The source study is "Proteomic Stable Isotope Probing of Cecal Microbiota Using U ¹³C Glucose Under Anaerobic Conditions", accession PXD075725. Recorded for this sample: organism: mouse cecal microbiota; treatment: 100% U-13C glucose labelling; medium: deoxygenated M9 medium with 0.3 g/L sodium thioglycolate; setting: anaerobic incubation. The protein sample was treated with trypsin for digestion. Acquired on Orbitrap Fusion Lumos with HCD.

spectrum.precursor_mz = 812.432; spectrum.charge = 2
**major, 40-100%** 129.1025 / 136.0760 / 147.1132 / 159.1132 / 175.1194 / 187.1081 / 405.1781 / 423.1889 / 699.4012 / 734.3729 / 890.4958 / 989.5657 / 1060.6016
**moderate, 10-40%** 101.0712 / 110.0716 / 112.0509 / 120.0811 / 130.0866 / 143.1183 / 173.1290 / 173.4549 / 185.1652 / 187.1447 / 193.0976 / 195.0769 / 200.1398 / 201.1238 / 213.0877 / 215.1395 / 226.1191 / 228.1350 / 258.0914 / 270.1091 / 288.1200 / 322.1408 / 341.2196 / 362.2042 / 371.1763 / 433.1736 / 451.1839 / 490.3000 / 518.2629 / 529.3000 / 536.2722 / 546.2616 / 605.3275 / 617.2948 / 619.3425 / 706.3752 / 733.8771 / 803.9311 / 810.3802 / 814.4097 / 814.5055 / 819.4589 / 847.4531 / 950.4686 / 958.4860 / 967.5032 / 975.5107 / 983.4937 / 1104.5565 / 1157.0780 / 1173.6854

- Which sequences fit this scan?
  1) ETGYIAVALTDKNTK - 0.99

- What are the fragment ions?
    147.1132 y1
  362.2042 y3
  490.3000 y4
  605.3275 y5
  706.3752 y6
  819.4589 y7
  890.4958 y8
  989.5657 y9
  1060.6016 y10
  1173.6854 y11
  288.1200 b3
  451.1839 b4
  734.3729 b7
  129.1025 y1-H2O
  130.0866 y1-NH3
  213.0877 b2-H2O
  270.1091 b3-H2O
  433.1736 b4-H2O
  546.2616 b5-H2O
  617.2948 b6-H2O
  423.1889 a4
  187.1447 internal LT-CO
  215.1395 internal LT
  322.1408 internal TGY
  136.0760 Y immonium

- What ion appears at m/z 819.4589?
  The signal at m/z 819.4589 corresponds to y7, namely the last 7 residues (LTDKNTK), charge 1+.

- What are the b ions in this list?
  b3, b4 and b7.

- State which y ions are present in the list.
  y1, y3, y4, y5, y6, y7, y8, y9, y10 and y11.